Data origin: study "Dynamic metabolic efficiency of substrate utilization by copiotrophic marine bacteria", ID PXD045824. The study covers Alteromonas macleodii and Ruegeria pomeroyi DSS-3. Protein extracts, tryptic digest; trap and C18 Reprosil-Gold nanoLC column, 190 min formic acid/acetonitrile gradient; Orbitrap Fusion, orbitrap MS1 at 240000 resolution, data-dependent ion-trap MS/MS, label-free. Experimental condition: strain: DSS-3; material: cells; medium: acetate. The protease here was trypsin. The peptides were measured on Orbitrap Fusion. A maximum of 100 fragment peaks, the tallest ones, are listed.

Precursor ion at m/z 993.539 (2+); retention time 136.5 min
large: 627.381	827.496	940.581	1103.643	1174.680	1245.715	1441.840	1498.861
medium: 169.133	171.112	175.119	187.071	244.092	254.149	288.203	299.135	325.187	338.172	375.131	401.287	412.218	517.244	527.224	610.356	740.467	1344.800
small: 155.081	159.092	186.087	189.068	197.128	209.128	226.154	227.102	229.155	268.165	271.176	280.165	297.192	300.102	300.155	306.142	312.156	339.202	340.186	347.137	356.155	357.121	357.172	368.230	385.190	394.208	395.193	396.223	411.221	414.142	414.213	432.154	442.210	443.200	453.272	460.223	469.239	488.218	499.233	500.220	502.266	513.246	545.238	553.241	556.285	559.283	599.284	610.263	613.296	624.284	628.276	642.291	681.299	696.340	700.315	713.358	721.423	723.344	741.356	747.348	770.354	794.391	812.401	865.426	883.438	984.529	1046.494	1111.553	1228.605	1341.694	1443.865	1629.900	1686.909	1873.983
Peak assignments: 155.081 internal GP | 169.133 internal PV-CO | 171.112 b2+ | 175.119 y1+ | 187.071 internal GE | 189.068 internal GM | 197.128 internal PV | 227.102 internal PE | 244.092 internal GEG | 254.149 internal GPV | 268.165 internal PVA | 271.176 y2-NH3+ | 288.203 y2+ | 300.155 b3+ | 306.142 internal AAY | 325.187 internal GPVA | 339.202 internal PVAA | 340.186 internal IPE | 375.131 internal GEGM | 385.190 internal MGPV | 401.287 y3+ | 453.272 internal IPEI | 460.223 a5+ | 488.218 b5+ | 502.266 internal PVAAY | 517.244 a6+ | 527.224 b6-H2O+ | 545.238 b6+ | 610.356 y5-NH3+ | 624.284 b7-H2O+ | 627.381 y5+ | 642.291 b7+ | 721.423 y13++ | 723.344 b8-H2O+ | 740.467 y6+ | 741.356 b8+ | 794.391 b9-H2O+ | 812.401 b9+ | 827.496 y7+ | 865.426 b10-H2O+ | 883.438 b10+ | 940.581 y8+ | 984.529 precursor-H2O++ | 1046.494 b11+ | 1103.643 y9+ | 1174.680 y10+ | 1228.605 b13-H2O+ | 1245.715 y11+ | 1341.694 b14-H2O+ | 1441.840 y13+ | 1498.861 y14+ | 1629.900 y15+ | 1686.909 y16+
Top candidate: IGEGMGPVAAYLSIPEIIR
Match confidence: 0.99
Monoisotopic mass: 1985.0656 Da
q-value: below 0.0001
Source protein: Pyruvate carboxylase (pyc, Q5LU87)
Neutral mass: 1985.063 Da
Residues the ladder does not order: I1-G2, P15-E16